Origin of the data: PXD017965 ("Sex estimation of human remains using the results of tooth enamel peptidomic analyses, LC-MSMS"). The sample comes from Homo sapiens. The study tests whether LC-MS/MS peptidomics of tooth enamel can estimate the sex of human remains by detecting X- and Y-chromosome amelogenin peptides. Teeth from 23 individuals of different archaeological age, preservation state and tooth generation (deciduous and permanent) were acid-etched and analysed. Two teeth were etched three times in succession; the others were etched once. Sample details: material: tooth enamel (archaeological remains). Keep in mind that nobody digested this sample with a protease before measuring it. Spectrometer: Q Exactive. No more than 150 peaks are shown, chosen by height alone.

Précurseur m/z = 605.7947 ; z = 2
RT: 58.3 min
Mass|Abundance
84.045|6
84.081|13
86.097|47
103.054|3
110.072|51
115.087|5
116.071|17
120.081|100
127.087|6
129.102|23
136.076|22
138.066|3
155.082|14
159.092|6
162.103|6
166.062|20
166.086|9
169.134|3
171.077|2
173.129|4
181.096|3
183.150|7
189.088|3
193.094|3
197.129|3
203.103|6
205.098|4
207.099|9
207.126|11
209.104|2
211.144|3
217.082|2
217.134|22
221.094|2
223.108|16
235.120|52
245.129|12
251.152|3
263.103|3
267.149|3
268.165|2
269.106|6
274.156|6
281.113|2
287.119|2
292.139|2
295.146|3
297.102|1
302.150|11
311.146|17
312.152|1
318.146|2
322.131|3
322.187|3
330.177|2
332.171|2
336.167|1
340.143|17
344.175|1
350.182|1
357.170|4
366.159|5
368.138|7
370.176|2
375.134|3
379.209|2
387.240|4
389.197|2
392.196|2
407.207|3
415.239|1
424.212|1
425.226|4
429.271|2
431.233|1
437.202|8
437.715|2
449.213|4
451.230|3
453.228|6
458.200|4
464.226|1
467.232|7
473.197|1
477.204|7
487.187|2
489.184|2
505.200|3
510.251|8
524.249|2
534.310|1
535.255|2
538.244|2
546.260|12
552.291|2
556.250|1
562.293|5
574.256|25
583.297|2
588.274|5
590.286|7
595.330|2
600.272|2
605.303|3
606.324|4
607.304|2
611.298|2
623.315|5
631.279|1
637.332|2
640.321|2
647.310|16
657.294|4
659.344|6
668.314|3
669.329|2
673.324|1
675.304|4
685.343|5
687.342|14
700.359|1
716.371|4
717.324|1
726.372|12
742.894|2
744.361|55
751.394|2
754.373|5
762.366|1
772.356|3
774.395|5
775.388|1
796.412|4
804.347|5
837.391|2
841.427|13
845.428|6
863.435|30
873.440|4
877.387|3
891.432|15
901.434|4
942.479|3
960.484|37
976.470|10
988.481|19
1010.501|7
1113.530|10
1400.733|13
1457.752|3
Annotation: imm L/I 86.097, imm H 110.072, imm F 120.081, int. GP-CO 127.087, int. GP 155.082, y2-H2O 205.098, a2 207.126, int. AH 209.104, int. PF-CO 217.134, y2 223.108, b2 235.120, int. PF 245.129, int. HL 251.152, int. FF-CO 267.149, int. LGP 268.165, int. HM 269.106, int. FF 295.146, int. GPF 302.150, int. AHL 322.187, int. HMA 340.143, b6++ 344.175, b3 366.159, y3 370.176, int. AHLG 379.209, int. PFF 392.196, b4 437.202, int. MAHL 453.228, y4 467.232, int. HMAH 477.204, y5 524.249, a5 546.260, b5-H2O 556.250, b5 574.256, y6 637.332, a6 659.344, b6-H2O 669.329, b6 687.342, a7 716.371, b7 744.361, y7 774.395, y8 845.428, a9 960.484, y9 976.470, b9 988.481, y10 1113.530
Shortlist:
1. PHMAHLGPFFG: secure, 99%
PTMs: none
Elemental formula: C58H79N15O12S
Monoisotopic mass: 1209.5753 Da
Share of listed intensity explained: 55%
Cleavages seen: 9 of 10
Protein: Enamelin (ENAM, Q9NRM1)
Location: 69-79
Precursor neutral mass: 1209.575 Da